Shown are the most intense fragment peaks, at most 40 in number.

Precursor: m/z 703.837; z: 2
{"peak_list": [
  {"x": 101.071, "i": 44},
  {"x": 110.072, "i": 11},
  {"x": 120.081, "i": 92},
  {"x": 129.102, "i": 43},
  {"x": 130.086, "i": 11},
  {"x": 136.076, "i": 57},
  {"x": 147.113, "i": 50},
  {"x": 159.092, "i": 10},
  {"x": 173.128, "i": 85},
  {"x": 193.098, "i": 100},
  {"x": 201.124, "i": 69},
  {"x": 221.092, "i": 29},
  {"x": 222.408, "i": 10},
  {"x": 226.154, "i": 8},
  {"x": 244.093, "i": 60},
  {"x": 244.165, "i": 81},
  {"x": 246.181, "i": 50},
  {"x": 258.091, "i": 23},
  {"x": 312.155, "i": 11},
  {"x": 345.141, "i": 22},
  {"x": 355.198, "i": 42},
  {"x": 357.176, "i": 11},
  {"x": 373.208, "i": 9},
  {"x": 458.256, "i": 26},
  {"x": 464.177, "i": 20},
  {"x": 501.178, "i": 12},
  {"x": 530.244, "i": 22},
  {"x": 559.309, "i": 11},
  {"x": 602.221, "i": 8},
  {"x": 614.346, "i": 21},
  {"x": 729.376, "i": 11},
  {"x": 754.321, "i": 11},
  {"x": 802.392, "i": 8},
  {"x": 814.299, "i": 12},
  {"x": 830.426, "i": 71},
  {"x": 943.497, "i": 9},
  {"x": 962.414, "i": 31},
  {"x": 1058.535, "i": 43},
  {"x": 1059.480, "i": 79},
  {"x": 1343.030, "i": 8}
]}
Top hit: SLFPC[Carbamidomethyl]QDTPDVK - 0.98
PTMs: carbamidomethylation on C5; Share of listed intensity explained: 57%; Bonds covered: 8 of 11; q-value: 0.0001; Organism: Verticillium dahliae; Residues the ladder does not order: S1-L2, Q6-D7, P9-D10
Labelled peaks:
  101.07 imm. Q
  120.08 imm. F
  129.10 y1-18
  130.09 y1-17
  147.11 y1
  173.13 a2
  201.12 b2
  244.09 internal QD
  246.18 y2
  258.09 internal PC[Carbamidomethyl]
  312.16 internal PDV
  345.14 internal QDT
  458.26 y4
  501.18 internal PC[Carbamidomethyl]QD
  530.24 y9^2
  559.31 y5
  602.22 internal PC[Carbamidomethyl]QDT
  802.39 y7
  962.41 y8
  1059.48 y9

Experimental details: The sample was prepared from Verticillium dahliae JR2. Recorded for this sample: strain: JR2; material: mycelium; medium: potato dextrose medium; time: 72 h growth; extract: GFP-Trap affinity pull-down. The proteins underwent trypsin digestion. Acquisition instrument: Q Exactive HF. The peak lists were processed by MaxQuant, which moves fragments of known charge to their 1+ m/z.